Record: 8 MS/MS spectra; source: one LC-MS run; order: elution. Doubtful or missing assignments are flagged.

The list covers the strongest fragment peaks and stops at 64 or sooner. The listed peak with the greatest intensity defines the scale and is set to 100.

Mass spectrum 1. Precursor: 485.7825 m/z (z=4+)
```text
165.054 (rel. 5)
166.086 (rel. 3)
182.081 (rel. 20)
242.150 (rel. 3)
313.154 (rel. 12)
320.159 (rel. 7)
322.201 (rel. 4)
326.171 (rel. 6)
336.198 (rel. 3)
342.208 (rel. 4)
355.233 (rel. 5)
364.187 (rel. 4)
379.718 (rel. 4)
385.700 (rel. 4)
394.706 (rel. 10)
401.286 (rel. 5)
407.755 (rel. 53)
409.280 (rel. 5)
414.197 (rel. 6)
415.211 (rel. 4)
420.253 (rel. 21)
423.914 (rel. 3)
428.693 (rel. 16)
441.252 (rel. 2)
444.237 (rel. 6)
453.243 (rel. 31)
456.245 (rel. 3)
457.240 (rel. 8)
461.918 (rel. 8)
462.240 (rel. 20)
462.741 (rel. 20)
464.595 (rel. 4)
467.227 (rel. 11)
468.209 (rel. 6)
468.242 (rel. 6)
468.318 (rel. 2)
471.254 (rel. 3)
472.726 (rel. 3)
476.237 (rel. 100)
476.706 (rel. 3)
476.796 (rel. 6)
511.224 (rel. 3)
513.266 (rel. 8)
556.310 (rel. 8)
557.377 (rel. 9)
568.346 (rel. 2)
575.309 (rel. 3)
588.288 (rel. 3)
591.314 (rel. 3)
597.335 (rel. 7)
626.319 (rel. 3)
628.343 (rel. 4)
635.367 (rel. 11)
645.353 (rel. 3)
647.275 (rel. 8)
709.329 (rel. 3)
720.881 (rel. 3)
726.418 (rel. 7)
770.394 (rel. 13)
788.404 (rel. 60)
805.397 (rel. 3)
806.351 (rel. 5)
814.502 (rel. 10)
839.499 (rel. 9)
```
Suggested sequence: C[Carbamidomethyl]KLLGVDNKQVQGVIRL - low
Peak labels: 635.367 (y11++) | 557.377 (y5) | 461.918 (b12+++) | 401.286 (y3) | 628.343 (b11++) | 336.198 (b6++) | 423.914 (y11+++) | 720.881 (b13++)

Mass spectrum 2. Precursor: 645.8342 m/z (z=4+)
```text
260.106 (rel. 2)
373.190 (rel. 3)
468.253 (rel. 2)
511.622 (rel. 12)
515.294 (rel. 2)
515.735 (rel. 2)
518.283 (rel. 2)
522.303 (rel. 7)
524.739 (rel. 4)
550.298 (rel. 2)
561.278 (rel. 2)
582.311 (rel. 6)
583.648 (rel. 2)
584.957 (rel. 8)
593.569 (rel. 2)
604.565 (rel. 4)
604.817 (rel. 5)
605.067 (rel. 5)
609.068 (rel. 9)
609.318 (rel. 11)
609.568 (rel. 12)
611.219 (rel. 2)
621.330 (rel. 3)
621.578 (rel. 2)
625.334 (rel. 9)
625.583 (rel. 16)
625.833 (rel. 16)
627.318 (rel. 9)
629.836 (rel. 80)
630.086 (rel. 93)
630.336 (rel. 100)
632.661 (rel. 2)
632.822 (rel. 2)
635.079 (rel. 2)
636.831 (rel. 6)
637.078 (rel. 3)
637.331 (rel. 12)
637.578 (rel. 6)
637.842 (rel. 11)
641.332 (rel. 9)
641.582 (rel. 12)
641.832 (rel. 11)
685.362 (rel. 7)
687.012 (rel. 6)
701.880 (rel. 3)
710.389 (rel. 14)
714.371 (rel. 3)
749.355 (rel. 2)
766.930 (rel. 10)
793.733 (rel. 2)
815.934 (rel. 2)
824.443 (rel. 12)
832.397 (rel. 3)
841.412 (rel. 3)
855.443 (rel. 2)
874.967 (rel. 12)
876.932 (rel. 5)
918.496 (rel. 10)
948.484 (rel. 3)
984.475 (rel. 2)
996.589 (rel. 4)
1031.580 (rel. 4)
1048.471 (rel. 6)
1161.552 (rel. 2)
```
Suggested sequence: ALRESQM[Oxidation]TDIQKQIREDVTRF - fairly high
Chemical formula: C108H182N34O37S
Calculated mass: 2579.3126 Da
Error: -1.9 ppm
Order not shown by the fragments: A1-Q6, Q11-K12, I14-E16, V18-F21
Peak labels: 630.336 (precursor-CH4SO++++ M+2) | 630.086 (precursor-CH4SO++++ M+1) | 629.836 (precursor-CH4SO++++) | 710.389 (y11++) | 637.331 (y5) | 874.967 (y14++) | 511.622 (y12+++) | 641.582 (precursor-NH3++++) | 824.443 (y13++) | 637.842 (y10-NH3++) | 641.832 (precursor-NH3++++ M+1) | 766.930 (y12++) | 641.332 (precursor-H2O++++) | 685.362 (b6) | 522.303 (y4) | 687.012 (b17+++) | 1048.471 (b9) | 582.311 (y9++) | 524.739 (b9++) | 948.484 (y15++) | 701.880 (y11-NH3++) | 832.397 (b7) | 632.661 (y15+++) | 518.283 (y8++) | 1161.552 (b10) | 583.648 (y14+++) | 984.475 (b9-CH4SO) | 815.934 (y13-NH3++) | 515.735 (b9-H2O++)

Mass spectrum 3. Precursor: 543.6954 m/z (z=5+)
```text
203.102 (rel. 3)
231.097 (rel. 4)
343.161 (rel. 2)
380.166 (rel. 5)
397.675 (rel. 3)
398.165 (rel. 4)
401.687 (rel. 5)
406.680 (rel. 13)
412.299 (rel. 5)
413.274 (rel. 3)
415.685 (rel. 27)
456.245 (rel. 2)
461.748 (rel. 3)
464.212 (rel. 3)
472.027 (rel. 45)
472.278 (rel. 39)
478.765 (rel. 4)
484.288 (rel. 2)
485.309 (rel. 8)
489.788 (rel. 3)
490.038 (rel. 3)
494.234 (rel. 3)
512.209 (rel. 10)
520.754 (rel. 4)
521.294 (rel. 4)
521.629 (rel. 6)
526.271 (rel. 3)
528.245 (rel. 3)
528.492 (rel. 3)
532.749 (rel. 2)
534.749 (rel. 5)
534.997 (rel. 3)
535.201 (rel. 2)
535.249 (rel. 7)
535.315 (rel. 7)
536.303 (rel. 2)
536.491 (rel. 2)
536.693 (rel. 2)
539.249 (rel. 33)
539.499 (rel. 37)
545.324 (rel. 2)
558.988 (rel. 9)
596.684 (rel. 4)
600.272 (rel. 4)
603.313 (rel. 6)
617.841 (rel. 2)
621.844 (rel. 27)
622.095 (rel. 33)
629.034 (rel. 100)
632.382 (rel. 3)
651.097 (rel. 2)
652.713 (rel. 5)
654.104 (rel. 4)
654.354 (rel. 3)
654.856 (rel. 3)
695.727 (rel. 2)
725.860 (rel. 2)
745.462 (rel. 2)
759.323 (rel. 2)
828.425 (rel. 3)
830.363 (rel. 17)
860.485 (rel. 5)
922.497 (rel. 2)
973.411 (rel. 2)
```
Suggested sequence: TEDRQEAPLITDRFNALEQVKKL - fairly high
Chemical formula: C118H196N34O39
Calculated mass: 2713.4399 Da
Error: +0.3 ppm
Order not shown by the fragments: T1-E2, D3-Q5, T11-L23
Peak labels: 629.034 (y16+++) | 415.685 (b7++) | 830.363 (b7) | 406.680 (b7-H2O++) | 558.988 (y14+++) | 521.629 (y13+++ M+1) | 380.166 (b6++) | 652.713 (y17+++) | 521.294 (y13+++) | 520.754 (b9++) | 596.684 (y15+++) | 231.097 (b2) | 464.212 (b8++) | 203.102 (a2) | 695.727 (y18+++) | 759.323 (b6)

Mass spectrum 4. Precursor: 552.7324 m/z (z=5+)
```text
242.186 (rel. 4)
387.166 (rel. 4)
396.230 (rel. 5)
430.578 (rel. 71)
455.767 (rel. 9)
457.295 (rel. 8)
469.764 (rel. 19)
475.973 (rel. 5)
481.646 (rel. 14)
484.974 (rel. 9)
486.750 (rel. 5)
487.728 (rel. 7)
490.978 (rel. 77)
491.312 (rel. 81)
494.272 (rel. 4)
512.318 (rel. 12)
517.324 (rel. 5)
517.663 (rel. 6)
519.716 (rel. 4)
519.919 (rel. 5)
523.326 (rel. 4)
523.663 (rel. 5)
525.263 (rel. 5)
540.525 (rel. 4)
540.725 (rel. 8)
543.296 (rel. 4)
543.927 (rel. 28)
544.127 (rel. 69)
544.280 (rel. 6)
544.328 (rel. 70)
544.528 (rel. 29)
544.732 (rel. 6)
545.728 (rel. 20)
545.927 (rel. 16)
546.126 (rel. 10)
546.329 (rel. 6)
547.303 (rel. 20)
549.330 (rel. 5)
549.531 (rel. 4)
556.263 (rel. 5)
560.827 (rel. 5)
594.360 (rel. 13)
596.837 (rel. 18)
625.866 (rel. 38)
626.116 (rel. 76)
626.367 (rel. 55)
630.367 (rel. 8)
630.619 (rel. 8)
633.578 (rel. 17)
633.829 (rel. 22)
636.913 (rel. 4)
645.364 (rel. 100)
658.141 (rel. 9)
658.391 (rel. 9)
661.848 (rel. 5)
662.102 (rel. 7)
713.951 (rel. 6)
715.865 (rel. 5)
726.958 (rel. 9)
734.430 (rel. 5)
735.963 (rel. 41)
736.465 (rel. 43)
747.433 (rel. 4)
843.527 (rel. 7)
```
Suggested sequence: IKFLPKLRYLPTPVTKIEQTARF - fairly high
Chemical formula: C132H215N33O31
Calculated mass: 2758.6262 Da
Error: -0.2 ppm
Order not shown by the fragments: I1-K2, F3-L10, T15-Q19, T20-F23
Peak labels: 645.364 (y11++) | 491.312 (b12+++ M+1) | 490.978 (b12+++) | 430.578 (y11+++) | 736.465 (b12++ M+1) | 735.963 (b12++) | 547.303 (y9++) | 596.837 (y10++) | 726.958 (b12-H2O++) | 457.295 (b11+++) | 549.330 (precursor-NH3^5) | 523.663 (b13+++ M+1) | 636.913 (b10++) | 494.272 (y4) | 549.531 (precursor-NH3^5 M+1) | 242.186 (b2) | 523.326 (b13+++)

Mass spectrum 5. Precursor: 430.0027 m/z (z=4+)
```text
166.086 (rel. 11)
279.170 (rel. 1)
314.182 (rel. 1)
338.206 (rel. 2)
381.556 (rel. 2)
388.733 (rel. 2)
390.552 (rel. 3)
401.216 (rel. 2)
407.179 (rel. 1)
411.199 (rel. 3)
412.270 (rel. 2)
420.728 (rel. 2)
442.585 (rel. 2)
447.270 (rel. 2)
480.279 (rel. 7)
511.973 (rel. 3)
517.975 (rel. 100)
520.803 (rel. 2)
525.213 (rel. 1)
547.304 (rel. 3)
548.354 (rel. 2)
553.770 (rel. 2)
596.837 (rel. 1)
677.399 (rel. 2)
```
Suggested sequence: IARERLPGFERLLF - fairly high
Chemical formula: C80H129N23O19
Calculated mass: 1715.9835 Da
Error: -1.1 ppm
Order not shown by the fragments: I1-G8
Peak labels: 517.975 (b13+++) | 166.086 (y1) | 480.279 (b12+++) | 390.552 (b10+++) | 442.585 (b11+++) | 548.354 (y4) | 447.270 (b8++) | 520.803 (b9++) | 677.399 (y5) | 279.170 (y2)

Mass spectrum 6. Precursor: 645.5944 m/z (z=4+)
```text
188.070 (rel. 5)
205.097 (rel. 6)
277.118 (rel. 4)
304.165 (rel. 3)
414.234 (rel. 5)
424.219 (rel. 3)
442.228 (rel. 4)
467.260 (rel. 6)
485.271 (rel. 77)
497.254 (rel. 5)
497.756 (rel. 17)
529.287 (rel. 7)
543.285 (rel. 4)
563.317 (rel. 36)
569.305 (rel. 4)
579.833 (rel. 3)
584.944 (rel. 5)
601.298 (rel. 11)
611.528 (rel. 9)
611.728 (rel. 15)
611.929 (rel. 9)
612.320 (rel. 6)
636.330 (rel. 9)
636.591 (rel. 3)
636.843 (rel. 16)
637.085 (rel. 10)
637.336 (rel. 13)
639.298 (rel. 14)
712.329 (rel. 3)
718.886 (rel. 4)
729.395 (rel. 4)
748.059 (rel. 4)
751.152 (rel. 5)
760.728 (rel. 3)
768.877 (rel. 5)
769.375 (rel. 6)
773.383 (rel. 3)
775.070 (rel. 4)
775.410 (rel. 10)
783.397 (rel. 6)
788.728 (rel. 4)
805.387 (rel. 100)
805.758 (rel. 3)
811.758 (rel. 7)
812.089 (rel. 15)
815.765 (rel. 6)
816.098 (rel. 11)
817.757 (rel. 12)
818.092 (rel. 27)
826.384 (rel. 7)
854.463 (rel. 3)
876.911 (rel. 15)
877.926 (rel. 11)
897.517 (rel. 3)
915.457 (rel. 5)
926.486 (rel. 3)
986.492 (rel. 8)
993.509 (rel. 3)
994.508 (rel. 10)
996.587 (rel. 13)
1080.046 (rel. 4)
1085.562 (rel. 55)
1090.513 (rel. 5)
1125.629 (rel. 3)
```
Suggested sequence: KQIDKDGSGTISVSELEQELKKF - fairly high
Chemical formula: C112H187N29O40
Calculated mass: 2578.3490 Da
Error: -0.2 ppm
Order not shown by the fragments: I3-D4, K5-D6, G7-S8, G9-I11, S12-E15, L16-F23
Peak labels: 485.271 (b4) | 818.092 (y22+++ M+1) | 817.757 (y22+++) | 775.410 (y21+++ M+1) | 467.260 (b4-H2O) | 718.886 (y12++) | 775.070 (y21+++) | 854.463 (y15++) | 773.383 (b15++) | 926.486 (y17++)

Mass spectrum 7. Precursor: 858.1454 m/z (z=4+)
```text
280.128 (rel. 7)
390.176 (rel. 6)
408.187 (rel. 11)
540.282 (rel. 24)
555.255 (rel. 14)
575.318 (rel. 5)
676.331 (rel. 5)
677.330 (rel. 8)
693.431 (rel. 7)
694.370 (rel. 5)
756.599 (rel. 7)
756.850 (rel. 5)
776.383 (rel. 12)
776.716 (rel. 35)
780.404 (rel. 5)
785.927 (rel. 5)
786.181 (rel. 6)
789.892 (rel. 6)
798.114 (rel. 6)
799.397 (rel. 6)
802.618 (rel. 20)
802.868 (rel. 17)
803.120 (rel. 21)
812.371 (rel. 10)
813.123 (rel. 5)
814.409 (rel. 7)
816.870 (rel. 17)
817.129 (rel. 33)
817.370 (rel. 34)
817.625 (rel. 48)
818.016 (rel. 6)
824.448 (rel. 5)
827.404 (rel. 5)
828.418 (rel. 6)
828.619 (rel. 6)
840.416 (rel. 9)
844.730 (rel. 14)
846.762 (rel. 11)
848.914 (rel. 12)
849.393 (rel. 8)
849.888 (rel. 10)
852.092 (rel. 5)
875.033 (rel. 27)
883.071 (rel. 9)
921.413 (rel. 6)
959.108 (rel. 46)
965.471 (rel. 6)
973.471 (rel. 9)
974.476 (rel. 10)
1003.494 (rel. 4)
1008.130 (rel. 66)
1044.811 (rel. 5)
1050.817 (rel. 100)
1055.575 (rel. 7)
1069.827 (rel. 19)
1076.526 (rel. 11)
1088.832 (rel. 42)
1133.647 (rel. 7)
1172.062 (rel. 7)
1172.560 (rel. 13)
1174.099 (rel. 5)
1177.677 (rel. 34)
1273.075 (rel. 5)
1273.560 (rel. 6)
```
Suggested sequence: RSIDAGVDASDDQQDITRGREM[Oxidation]VDDLFQGGF - fairly high
Chemical formula: C141H221N43O55S
Calculated mass: 3428.5539 Da
Error: -0.4 ppm
Order not shown by the fragments: R1-D8, S10-V23
Peak labels: 1050.817 (b28+++) | 1008.130 (b27+++) | 959.108 (b26+++) | 1088.832 (b30+++) | 1069.827 (b29+++) | 844.730 (b23+++) | 555.255 (y5) | 408.187 (y4) | 883.071 (b24+++) | 280.128 (y3) | 814.409 (b8) | 921.413 (b25+++) | 390.176 (y4-H2O) | 1273.075 (y22++)

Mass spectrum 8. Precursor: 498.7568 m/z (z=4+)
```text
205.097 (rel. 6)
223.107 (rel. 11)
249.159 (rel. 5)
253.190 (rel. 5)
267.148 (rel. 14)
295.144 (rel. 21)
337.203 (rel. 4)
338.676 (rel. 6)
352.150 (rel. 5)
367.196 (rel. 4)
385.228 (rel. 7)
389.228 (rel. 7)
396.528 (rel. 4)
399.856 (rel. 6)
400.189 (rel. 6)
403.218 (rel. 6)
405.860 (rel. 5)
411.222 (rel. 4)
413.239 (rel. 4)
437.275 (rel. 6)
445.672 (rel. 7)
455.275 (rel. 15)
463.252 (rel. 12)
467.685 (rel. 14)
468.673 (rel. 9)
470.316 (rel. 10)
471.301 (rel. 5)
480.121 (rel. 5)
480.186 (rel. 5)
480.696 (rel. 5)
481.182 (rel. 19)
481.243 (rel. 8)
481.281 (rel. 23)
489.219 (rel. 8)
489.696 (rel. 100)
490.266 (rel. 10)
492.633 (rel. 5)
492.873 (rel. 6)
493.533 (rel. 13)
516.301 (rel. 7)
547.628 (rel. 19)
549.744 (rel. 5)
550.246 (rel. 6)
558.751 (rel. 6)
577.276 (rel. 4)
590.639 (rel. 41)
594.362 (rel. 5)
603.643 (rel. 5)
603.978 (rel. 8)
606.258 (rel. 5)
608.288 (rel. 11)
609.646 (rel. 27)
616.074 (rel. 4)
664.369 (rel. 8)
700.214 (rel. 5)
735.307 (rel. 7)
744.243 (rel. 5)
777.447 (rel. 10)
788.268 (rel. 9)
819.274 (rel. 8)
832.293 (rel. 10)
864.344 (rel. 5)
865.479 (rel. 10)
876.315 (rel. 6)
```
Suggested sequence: AKHGDIDYESVIKLAEGF - fairly high
Chemical formula: C90H138N22O29
Calculated mass: 1991.0000 Da
Error: -1.0 ppm
Order not shown by the fragments: A1-H3, G4-S10, K13-A15
Peak labels: 590.639 (b16+++) | 609.646 (b17+++) | 547.628 (b15+++) | 608.288 (b11++) | 223.107 (y2) | 777.447 (y7) | 664.369 (y6) | 389.228 (y7++) | 558.751 (b10++) | 205.097 (y2-H2O) | 550.246 (b10-H2O++ M+1) | 405.860 (b11+++) | 352.150 (y3) | 549.744 (b10-H2O++) | 337.203 (b3)

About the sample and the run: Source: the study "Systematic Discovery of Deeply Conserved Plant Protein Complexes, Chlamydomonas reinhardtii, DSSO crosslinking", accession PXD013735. The sample was sourced from Chlamydomonas reinhardtii. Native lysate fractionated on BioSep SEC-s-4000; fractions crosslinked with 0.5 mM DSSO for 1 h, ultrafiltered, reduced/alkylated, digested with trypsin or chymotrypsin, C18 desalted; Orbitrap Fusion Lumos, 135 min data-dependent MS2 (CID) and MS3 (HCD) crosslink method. The sample: run type: fraction series; strain: UTEX 90; material: whole-cell native extract; treatment: DSSO crosslinking (0.5 mM, 1 hour); extract: size exclusion chromatography fraction of native extract; fraction: SEC fraction 6. For digestion, chymotrypsin was used. Measured on Orbitrap Fusion Lumos (CID).